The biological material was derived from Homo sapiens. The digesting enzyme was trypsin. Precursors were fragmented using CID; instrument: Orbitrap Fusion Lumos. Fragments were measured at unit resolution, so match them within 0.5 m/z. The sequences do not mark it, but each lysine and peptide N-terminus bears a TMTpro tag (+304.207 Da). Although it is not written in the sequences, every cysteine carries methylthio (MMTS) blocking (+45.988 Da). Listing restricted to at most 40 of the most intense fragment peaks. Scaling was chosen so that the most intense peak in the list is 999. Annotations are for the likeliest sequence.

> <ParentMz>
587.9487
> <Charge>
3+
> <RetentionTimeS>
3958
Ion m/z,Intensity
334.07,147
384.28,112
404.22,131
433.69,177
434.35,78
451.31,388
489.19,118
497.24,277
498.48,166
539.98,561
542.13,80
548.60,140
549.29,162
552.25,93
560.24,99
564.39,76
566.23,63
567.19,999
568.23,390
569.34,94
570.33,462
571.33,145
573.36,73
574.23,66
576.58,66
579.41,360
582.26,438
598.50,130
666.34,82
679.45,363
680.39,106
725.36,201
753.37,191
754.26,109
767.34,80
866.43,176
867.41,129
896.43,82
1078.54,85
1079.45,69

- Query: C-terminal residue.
  Residue: arginine (R).

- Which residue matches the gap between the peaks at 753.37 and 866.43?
  The spacing comes out at 113.06. That corresponds to leucine or isoleucine (L/I), residue mass 113.08.

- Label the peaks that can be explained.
  404.22: y3, 567.19: y4, 666.34: y5, 767.34: y6, 384.28: y6++, 896.43: y7, 753.37: b4, 866.43: b5, 548.60: b7++, 598.50: b8++, 1078.54: b7-H2O, 539.98: b7-H2O++, 725.36: a4, 489.19: b2-H2O or b6-H2O++, 582.26: prec-H2O+++, 568.23: y4 isotope, 754.26: b4 isotope, 1079.45: b7-H2O isotope

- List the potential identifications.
  SDDMIETVYNDR
Probability correct: 99%

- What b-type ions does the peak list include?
  b4, b5, b7 and b8.

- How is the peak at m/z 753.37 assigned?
  Ion: b4. m/z: 753.37. Corresponds to the first 4 residues (SDDM), charge 1+.